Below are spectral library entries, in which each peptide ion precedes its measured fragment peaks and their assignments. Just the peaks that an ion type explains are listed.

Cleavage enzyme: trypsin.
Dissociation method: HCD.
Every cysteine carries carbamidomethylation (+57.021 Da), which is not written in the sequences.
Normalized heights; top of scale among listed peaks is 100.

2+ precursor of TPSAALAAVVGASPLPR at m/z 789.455
1476.845, 42% y16
1379.786, 16% y15
1221.736, 48% y13
1150.700, 39% y12
1037.619, 91% y11
966.574, 100% y10
895.534, 43% y9
796.465, 82% y8
697.398, 77% y7
612.332, 12% b7
594.330, 14% b7-H2O
569.342, 10% y5
523.285, 15% b6-H2O
511.291, 13% internal-PSAALA
482.311, 30% y4
440.252, 11% internal-PSAAL
410.203, 9% b5-H2O
327.166, 29% internal-PSAA
272.172, 13% y2
256.128, 25% internal-PSA
255.146, 12% y2-NH3
242.149, 13% internal-AAV
238.118, 11% internal-PSA-H2O
228.134, 13% internal-VGA
175.119, 50% y1
Match probability: 99%

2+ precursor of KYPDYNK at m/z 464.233
799.359, 11% y6
636.298, 100% y5
619.276, 6% y5-NH3
539.247, 22% y4
490.193, 11% internal-PDYN
424.221, 25% y3
376.150, 25% internal-YPD
318.649, 5% y5++
292.165, 8% b2
274.155, 8% b2-H2O
261.156, 19% y2
244.131, 6% y2-NH3
213.086, 28% internal-PD
185.091, 5% internal-PD-CO
147.112, 31% y1
Match probability: 99%